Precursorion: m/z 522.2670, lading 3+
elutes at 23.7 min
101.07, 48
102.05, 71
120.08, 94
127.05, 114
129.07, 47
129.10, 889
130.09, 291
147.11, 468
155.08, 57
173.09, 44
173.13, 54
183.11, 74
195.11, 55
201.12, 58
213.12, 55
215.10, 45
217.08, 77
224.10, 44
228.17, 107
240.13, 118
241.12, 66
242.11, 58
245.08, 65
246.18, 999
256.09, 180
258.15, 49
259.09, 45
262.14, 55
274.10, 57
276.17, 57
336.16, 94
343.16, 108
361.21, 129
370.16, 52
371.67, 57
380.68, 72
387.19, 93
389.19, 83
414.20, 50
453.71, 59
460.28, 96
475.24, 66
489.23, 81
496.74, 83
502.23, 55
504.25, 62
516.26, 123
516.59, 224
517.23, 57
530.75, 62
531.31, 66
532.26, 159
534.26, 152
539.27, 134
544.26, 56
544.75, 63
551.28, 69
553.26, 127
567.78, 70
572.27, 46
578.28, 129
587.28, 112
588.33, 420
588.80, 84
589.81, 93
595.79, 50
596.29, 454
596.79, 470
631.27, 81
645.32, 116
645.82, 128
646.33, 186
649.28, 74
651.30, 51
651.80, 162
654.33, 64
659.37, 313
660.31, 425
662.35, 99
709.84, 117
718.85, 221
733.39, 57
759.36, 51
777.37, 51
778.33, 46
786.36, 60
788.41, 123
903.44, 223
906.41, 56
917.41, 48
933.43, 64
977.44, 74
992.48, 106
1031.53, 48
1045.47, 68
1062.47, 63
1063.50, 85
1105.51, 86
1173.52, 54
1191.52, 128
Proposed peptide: KEEFKDEAGAVDVK
Estimated probability: 0.99
Formula: C68H109N17O25; Calculated monoisotopic mass: 1563.7781 Da; Backbone bonds with an ion: 13 of 13; Observed mass: 1563.779 Da; Order taken from the database: none
Peak annotations: 246.18 -> y2 | 129.10 -> y1-H2O | 147.11 -> y1 | 660.31 -> b12++ | 588.33 -> y6 | 659.37 -> y7 | 130.09 -> y1-NH3 | 516.59 -> parent-NH3+++ | 903.44 -> y9 | 718.85 -> y13++ | 651.80 -> b12-NH3++ | 534.26 -> b4 | 361.21 -> y3 | 553.26 -> b10++ | 516.26 -> parent-H2O+++ | 788.41 -> y8 | 240.13 -> b2-H2O | 709.84 -> b13++ | 645.32 -> b5-NH3 | 343.16 -> GAVD internal | 228.17 -> y2-H2O | 662.35 -> b5 | 460.28 -> y4 | 120.08 -> imm F | 589.81 -> y11++ | 387.19 -> b3 | 1105.51 -> b10 | 389.19 -> b6++ | 489.23 -> b8++ | 217.08 -> DE-CO internal | 380.68 -> b6-NH3++ | 102.05 -> imm E | 241.12 -> b2-NH3 | 531.31 -> y5 | 245.08 -> DE internal | 654.33 -> y12++ | 544.75 -> b10-NH3++ | 453.71 -> b7++ | 276.17 -> FK internal | 517.23 -> b4-NH3 | 906.41 -> b7 | 544.26 -> b10-H2O++ | 370.16 -> b3-NH3 | 651.30 -> b12-H2O++ | 759.36 -> b6-H2O | 777.37 -> b6 | 258.15 -> b2 | 101.07 -> AG-CO internal | 1031.53 -> y10 | 129.07 -> AG internal | 215.10 -> VD internal | 259.09 -> EE internal

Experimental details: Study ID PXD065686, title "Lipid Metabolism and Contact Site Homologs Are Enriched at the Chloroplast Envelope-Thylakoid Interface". Material from Lathyrus oleraceus was analysed. Experimental condition: material: chloroplast membrane fraction; extract: sucrose gradient membrane fraction, in-gel tryptic digest. The proteins had been digested by trypsin. The data come from Orbitrap Eclipse.